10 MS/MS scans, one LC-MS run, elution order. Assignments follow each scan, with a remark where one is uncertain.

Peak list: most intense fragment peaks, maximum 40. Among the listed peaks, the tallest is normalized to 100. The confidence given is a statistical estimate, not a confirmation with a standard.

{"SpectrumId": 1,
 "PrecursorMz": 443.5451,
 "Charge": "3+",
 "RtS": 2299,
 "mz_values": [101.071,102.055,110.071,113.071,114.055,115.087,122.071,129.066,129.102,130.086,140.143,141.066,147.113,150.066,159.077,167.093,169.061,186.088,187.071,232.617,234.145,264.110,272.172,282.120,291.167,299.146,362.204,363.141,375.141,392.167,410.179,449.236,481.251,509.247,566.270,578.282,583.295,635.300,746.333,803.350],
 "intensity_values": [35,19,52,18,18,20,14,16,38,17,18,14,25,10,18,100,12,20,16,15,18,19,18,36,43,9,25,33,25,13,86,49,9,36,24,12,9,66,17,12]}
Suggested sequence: [Carbamidomethyl]-HSQVGQGESAGSK, 45%; alternatively H[Carbamidomethyl]SQVGQGESAGSK, 25%; alternatively none of these, 30%
Positional isomers that this scan does not fully resolve.
Ions assigned for the first candidate:
imm(Q)	101.071
imm(E)	102.055
imm(H)	110.071
int. AG	129.066
y1-18	129.102
y1-17	130.086
int. SA-18	141.066
y1	147.113
int. SA	159.077
a1	167.093
int. GE-18	169.061
int. GQ	186.088
int. GE	187.071
y2	234.145
b2-18	264.110
b2	282.120
y3	291.167
y4	362.204
b3-18	392.167
b3	410.179
y5	449.236
a4	481.251
b4	509.247
b5	566.270
y6	578.282
y7	635.300
y8-17	746.333
y9-17	803.350

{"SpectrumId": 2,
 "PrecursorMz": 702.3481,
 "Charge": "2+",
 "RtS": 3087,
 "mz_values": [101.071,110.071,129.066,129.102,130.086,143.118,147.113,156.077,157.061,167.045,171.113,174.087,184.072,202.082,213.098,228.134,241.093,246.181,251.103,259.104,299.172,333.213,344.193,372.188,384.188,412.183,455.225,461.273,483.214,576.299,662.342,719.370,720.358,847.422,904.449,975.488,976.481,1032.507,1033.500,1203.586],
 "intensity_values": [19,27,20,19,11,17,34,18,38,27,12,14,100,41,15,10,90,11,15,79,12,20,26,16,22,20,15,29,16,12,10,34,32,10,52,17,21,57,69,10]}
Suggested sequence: [Carbamidomethyl]-GSGLGAGQGSNGASVK, 70%; alternatively none of these, 30%
Ions assigned:
imm(Q)	101.071
int. GA	129.066
y1-18	129.102
y1-17	130.086
int. GL-28	143.118
y1	147.113
int. GL	171.113
a2	174.087
b2-18	184.072
b2	202.082
int. GLG	228.134
b3-18	241.093
y2	246.181
b3	259.104
int. GLGA	299.172
y3	333.213
a4	344.193
b4	372.188
y5	461.273
y7	662.342
y8	719.370
y9	847.422
y10	904.449
y11	975.488
y12	1032.507

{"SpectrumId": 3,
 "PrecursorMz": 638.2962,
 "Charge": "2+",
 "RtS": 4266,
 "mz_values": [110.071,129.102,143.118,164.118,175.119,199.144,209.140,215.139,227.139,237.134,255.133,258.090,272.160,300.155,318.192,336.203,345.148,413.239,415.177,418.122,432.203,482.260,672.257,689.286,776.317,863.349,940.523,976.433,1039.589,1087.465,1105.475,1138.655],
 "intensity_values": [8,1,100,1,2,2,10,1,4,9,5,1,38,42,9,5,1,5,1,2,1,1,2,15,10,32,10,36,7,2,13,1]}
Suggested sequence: [Carbamidomethyl]-IEISSPC[Carbamidomethyl]C[Carbamidomethyl]PR, 85%; alternatively none of these, 15%
Calculated monoisotopic mass: 1274.5747 Da
Bonds covered: 7 of 9
Protein's organism: Homo sapiens
Ions assigned:
a1	143.118
y1	175.119
int. PC[Carbamidomethyl]	258.090
a2	272.160
b2	300.155
y5^2+	345.148
b3	413.239
y3-17	415.177
int. PC[Carbamidomethyl]C[Carbamidomethyl]	418.122
y3	432.203
b4-18	482.260
y5-17	672.257
y5	689.286
y6	776.317
y7	863.349
y8	976.433
y9-18	1087.465
y9	1105.475

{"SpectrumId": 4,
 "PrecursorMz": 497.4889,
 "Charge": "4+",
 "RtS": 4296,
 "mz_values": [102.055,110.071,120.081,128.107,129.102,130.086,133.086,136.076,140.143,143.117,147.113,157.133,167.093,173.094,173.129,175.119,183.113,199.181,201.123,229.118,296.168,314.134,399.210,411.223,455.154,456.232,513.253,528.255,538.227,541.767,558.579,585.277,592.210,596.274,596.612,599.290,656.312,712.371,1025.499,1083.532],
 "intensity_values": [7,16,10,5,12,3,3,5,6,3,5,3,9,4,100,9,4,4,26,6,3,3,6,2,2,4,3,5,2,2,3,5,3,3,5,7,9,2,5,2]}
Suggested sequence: SLLDSDHH[Carbamidomethyl]PSEIAESHR, 35%; alternatively SLLDSDH[Carbamidomethyl]HPSEIAESHR, 35%; alternatively none of these, 30%
Positional isomers that this scan does not fully resolve.
Ions assigned for the first candidate:
imm(E)	102.055
imm(H)	110.071
a2	173.129
y1	175.119
b2-18	183.113
b2	201.123
int. LD	229.118
int. PSE	314.134
y3	399.210
b4-18	411.223
int. DSDH	455.154
y9^2+	513.253
y4	528.255
y14^3+	558.579
y15^3+	596.274
y15^3+ iso1	596.612
y5	599.290
y6	712.371
y9	1025.499

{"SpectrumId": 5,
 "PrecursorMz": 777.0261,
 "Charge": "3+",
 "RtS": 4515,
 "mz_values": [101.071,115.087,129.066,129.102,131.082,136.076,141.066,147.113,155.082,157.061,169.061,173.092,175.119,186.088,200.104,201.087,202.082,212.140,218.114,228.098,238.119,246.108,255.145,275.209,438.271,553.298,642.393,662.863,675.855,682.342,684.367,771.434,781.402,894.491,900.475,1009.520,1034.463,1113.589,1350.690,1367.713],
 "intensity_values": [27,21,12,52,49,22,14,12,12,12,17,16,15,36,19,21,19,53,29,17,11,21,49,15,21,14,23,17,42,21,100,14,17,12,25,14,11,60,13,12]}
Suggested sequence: [Carbamidomethyl]-TSQNSELNNM[Oxidation]QDLVEDYKK, 70%; alternatively none of these, 30%
Ions assigned:
imm(Q)	101.071
y1-18	129.102
a1	131.082
imm(Y)	136.076
y1	147.113
a2	218.114
b2-18	228.098
b2	246.108
y2	275.209
y3	438.271
y4	553.298
y5	682.342
y6	781.402
y7	894.491
y8	1009.520

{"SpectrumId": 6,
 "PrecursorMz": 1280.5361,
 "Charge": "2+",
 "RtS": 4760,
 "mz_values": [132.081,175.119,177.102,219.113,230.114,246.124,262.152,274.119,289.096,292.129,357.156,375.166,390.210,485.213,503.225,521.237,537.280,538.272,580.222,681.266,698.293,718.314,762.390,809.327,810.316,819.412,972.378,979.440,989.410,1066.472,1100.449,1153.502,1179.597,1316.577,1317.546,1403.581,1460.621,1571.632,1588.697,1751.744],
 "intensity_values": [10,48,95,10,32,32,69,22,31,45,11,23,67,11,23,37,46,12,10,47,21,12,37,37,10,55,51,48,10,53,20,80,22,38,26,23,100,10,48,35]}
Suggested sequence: [Carbamidomethyl]-FSTQC[Carbamidomethyl]QYQGSYSSC[Carbamidomethyl]GPQFQSR, 75%; alternatively none of these, 25%
Ions assigned:
y1	175.119
a1	177.102
int. TQ	230.114
y2	262.152
b2-18	274.119
int. QC[Carbamidomethyl]	289.096
b2	292.129
b3-18	375.166
y3	390.210
b4-18	503.225
b4	521.237
y4	537.280
int. QC[Carbamidomethyl]QY	580.222
b5	681.266
y6	762.390
b6	809.327
y7	819.412
b7	972.378
y8	979.440
y9	1066.472
b8	1100.449
y10	1153.502
y11	1316.577
y13	1460.621
y14	1588.697
y15	1751.744

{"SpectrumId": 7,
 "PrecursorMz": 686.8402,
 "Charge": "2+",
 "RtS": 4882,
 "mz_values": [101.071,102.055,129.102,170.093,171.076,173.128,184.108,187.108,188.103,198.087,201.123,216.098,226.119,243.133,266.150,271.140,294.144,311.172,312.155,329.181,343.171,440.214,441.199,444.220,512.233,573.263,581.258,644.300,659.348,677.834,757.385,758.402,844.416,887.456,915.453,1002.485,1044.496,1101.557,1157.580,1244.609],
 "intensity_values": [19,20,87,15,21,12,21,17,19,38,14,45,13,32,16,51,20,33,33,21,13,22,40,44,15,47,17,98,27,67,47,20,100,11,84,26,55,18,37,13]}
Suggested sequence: QSLEASLAETE[Dehydrated]GR, 70%; alternatively QSLEASLAET[Dehydrated]EGR, 20%; alternatively none of these, 10%
Positional isomers that this scan does not fully resolve.
Protein's organism: Homo sapiens
Ions assigned for the first candidate:
a1	101.071
imm(E)	102.055
int. SL-28	173.128
a2	188.103
b2-18	198.087
int. SL	201.123
b2	216.098
int. LE	243.133
b3-18	311.172
b3-17	312.155
b3	329.181
y3	343.171
b4-18	440.214
b4-17	441.199
y4	444.220
b5-17	512.233
y5	573.263
y6	644.300
parent-18^2+	677.834
y7	757.385
y8	844.416
y9	915.453
y10	1044.496
y11	1157.580
y12	1244.609

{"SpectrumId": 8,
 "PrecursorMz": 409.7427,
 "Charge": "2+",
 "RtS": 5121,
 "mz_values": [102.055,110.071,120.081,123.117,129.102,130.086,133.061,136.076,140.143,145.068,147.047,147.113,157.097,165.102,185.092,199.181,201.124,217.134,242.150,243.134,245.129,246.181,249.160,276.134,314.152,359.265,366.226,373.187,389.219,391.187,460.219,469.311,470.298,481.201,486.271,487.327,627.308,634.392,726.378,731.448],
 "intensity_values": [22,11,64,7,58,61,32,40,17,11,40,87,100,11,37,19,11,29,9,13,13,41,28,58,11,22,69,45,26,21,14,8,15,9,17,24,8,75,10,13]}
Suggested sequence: SPFQIVK, 99%
Calculated monoisotopic mass: 817.4698 Da
Bonds covered: 6 of 6
Protein's organism: Homo sapiens
Ions assigned:
imm(F)	120.081
y1-18	129.102
y1-17	130.086
y1	147.113
a2	157.097
b2	185.092
int. PF-28	217.134
int. QI	242.150
int. PF	245.129
y2	246.181
int. FQ	276.134
b3-18	314.152
y3	359.265
y6^2+	366.226
int. PFQ	373.187
int. FQI	389.219
b4	460.219
y4-18	469.311
y4-17	470.298
int. PFQI	486.271
y4	487.327
y5	634.392
y6	731.448

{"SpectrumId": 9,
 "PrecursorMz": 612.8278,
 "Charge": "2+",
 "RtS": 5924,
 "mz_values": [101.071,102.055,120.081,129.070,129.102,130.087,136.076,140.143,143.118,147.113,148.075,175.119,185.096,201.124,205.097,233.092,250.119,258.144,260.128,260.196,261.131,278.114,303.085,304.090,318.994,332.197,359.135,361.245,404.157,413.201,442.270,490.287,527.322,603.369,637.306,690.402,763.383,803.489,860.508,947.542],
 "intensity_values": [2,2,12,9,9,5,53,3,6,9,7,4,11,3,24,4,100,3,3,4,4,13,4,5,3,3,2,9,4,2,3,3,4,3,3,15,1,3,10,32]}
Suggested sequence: [Carbamidomethyl]-GYSGISLETLK, 70%; alternatively none of these, 30%
Ions assigned:
imm(E)	102.055
y1-18	129.102
y1-17	130.087
imm(Y)	136.076
y1	147.113
int. IS	201.124
a2	250.119
int. SGI	258.144
y2	260.196
b2	278.114
y3	361.245
b4-18	404.157
y4	490.287
y5	603.369
y6	690.402
y7	803.489
y8	860.508
y9	947.542

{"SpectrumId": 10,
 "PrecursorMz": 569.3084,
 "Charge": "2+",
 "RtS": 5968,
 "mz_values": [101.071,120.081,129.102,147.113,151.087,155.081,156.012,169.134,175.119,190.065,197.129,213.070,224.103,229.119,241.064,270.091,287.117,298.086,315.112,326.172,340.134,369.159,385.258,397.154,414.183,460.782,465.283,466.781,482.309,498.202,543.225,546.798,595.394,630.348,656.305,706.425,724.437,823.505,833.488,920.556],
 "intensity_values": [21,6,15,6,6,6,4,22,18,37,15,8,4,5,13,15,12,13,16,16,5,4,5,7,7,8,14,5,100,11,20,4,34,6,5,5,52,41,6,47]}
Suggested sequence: [Carbamidomethyl]-C[Carbamidomethyl]PVEIPPIR, 90%
Calculated monoisotopic mass: 1136.6012 Da
Bonds covered: 7 of 8
Protein's organism: Homo sapiens
Ions assigned:
int. PV-28	169.134
y1	175.119
a1	190.065
int. PV	197.129
int. VE	229.119
a2	287.117
b2	315.112
int. PVE	326.172
y3	385.258
b3	414.183
y8^2+	460.782
y4-17	465.283
y4	482.309
b4	543.225
y5	595.394
b5	656.305
y6-18	706.425
y6	724.437
y7	823.505
y8	920.556

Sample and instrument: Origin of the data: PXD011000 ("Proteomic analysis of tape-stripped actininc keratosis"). The origin of the sample is Homo sapiens. Recorded for this sample: material: skin stratum corneum (tape strip); clinical group: normal skin. The protease here was trypsin. The instrument was Q Exactive, and the fragmentation method was HCD.